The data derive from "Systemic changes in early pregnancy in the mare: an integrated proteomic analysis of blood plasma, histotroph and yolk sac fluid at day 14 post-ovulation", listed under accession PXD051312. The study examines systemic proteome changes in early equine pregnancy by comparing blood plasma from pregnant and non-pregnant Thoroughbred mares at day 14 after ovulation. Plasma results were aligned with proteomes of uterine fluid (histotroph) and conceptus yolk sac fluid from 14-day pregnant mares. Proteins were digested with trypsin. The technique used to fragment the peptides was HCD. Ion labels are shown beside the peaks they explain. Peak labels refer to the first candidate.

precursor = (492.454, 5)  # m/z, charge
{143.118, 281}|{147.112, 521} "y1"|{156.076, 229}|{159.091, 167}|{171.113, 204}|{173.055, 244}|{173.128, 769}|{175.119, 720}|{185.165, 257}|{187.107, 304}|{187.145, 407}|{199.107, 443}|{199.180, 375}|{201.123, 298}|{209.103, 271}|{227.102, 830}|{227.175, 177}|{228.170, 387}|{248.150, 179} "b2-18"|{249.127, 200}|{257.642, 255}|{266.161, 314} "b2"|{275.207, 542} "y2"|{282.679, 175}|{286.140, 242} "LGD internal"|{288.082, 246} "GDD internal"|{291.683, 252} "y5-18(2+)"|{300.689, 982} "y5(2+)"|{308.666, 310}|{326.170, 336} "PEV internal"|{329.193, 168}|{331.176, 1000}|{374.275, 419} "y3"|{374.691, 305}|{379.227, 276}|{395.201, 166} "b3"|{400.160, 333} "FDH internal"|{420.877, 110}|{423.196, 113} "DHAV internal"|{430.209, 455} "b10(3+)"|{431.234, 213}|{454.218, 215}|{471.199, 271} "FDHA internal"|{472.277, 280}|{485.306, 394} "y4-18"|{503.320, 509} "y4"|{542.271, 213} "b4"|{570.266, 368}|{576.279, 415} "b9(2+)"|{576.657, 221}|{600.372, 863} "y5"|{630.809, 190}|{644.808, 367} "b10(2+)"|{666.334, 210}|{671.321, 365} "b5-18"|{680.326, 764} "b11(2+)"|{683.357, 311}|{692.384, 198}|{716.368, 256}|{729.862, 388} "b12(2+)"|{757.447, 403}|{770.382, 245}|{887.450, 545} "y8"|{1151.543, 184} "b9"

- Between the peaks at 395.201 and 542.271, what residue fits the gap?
  Taking the difference yields 147.070, in agreement with phenylalanine (F), residue mass 147.068.

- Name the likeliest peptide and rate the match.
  {"HKEFFSLFDHAVLGDDPEVKK": "high, 99%"}

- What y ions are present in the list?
  y1, y2, y3, y4, y5 and y8.